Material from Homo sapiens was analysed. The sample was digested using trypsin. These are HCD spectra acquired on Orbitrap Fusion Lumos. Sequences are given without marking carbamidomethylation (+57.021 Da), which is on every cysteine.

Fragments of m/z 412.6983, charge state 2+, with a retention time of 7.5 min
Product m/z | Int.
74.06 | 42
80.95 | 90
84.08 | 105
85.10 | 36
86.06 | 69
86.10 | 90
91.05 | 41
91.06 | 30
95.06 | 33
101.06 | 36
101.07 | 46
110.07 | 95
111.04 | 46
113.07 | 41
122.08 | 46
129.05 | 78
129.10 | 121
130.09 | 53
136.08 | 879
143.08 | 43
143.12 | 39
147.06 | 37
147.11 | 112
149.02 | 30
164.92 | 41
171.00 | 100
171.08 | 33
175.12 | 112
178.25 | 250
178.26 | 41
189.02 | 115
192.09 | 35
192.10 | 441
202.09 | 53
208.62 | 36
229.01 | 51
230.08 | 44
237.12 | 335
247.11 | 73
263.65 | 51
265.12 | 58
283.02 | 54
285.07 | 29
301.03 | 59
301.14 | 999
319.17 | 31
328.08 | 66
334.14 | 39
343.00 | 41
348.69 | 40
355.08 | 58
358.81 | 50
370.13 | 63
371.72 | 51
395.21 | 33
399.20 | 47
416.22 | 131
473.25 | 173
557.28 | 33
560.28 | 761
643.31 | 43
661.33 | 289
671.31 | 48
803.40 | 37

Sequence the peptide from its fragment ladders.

A precursor at m/z 412.6983 with charge 2+ means a neutral mass of 823.382 Da.

y ions in order from the C-terminus, measured from water plus a proton (19.018):
y1 175.12: +156.10 = R
y3 319.17: +144.05 = a gap that may be G + S (this step gives no order)
y4 416.22: +97.05 = P
y5 473.25: +57.03 = G
y6 560.28: +87.03 = S
y7 661.33: +101.05 = T
Last y -> MH+ (whole peptide): 163.06 = Y

Together the steps give YTSGP{144.05}R, with each open stretch written as its mass.

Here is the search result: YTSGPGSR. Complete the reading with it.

GS weighs 144.053, for the gap of 144.05.
Peptide mass: 823.382 Da (calculated).

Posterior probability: 99%
Peaks accounted for: Y immonium 136.08 | y6+ 560.28 | y7+ 661.33 | y5+ 473.25 | y4+ 416.22 | y1+ 175.12 | b2-H2O+ 247.11 | b2+ 265.12 | y4-NH3+ 399.20 | y7-H2O+ 643.31 | T immonium 74.06 | b3-H2O+ 334.14 | y4++ 208.62 | y3+ 319.17